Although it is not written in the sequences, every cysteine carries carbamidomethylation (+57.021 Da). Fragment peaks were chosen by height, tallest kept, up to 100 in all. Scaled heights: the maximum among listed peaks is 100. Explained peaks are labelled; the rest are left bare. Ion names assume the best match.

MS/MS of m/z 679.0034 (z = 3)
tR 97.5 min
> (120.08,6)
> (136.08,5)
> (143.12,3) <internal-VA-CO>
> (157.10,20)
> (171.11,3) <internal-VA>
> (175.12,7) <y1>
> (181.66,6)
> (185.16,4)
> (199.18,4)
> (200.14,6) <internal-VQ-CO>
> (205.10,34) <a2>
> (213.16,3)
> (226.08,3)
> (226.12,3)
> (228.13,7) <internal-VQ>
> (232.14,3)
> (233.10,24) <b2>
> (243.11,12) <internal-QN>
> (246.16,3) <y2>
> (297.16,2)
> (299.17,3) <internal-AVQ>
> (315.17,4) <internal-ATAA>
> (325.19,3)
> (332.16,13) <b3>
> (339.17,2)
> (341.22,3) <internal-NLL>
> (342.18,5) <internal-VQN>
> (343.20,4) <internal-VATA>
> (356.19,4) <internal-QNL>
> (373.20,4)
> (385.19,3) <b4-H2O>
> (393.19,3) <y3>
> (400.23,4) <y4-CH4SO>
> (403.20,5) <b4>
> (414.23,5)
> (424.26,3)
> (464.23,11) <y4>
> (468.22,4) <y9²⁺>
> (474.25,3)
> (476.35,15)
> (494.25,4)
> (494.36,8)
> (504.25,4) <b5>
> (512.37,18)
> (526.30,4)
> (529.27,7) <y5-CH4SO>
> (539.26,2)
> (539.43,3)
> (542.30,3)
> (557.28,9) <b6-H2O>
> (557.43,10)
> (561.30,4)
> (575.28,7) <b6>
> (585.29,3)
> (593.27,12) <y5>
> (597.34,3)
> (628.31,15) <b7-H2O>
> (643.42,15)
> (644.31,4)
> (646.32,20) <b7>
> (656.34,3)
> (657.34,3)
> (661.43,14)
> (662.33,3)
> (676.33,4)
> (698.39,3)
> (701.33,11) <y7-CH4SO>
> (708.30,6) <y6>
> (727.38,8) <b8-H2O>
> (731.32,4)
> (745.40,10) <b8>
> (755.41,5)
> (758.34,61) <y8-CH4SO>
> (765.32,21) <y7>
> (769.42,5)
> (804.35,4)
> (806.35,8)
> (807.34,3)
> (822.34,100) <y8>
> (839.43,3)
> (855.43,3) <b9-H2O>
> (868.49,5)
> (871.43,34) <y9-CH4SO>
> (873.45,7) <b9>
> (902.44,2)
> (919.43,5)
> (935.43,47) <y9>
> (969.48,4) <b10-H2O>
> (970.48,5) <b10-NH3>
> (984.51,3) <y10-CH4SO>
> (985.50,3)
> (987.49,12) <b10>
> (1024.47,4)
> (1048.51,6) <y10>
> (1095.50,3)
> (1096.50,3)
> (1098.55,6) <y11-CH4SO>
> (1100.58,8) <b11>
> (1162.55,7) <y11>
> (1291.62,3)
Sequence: TMVATAAVQNLLGGDEAM(ox)AR
Chance of being right: 0.99
Elemental formula: C83H143N25O30S2
Theoretical neutral mass: 2033.9874 Da
Intensity explained: 69%
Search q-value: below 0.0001
Protein match: Possible iron-regulated short-chain dehydrogenase/reductase (Rv3224, O05842)
Position in protein: 194-213
Species: Mycobacterium tuberculosis

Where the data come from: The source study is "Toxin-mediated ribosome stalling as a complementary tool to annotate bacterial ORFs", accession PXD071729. The origin of the sample is Mycobacterium tuberculosis H37Rv. Digestion was done with trypsin. The data come from Orbitrap Eclipse.